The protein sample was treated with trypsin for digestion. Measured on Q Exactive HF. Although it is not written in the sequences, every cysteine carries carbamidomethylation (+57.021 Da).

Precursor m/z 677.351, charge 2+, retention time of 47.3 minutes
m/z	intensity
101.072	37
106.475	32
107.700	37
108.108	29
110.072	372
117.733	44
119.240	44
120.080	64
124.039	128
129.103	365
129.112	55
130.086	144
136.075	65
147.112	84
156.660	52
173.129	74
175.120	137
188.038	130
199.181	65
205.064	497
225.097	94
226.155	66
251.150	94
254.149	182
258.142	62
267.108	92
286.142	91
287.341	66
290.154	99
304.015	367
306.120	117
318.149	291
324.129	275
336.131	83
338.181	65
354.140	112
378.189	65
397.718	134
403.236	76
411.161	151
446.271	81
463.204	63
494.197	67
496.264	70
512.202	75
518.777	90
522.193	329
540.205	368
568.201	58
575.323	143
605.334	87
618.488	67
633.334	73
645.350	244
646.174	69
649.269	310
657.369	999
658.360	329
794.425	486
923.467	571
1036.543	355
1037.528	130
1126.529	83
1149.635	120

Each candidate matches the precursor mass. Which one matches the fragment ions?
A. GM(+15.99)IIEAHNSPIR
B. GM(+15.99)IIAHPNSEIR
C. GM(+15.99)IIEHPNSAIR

Option: C; peptide: GM(+15.99)IIEHPNSAIR.

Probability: 99%
Marked peaks:
- 657.369: y6
- 923.467: y8
- 205.064: b2
- 794.425: y7
- 110.072: imm H
- 1036.543: y9
- 318.149: b3
- 645.350: precursor-CH4SO++
- 254.149: b3-CH4SO
- 575.323: y10++
- 175.120: y1
- 397.718: y7++
- 1149.635: y10
- 290.154: a3
- 267.108: internal-EH
- 518.777: y9++
- 446.271: y4
- 633.334: b6-CH4SO
- 129.112: imm R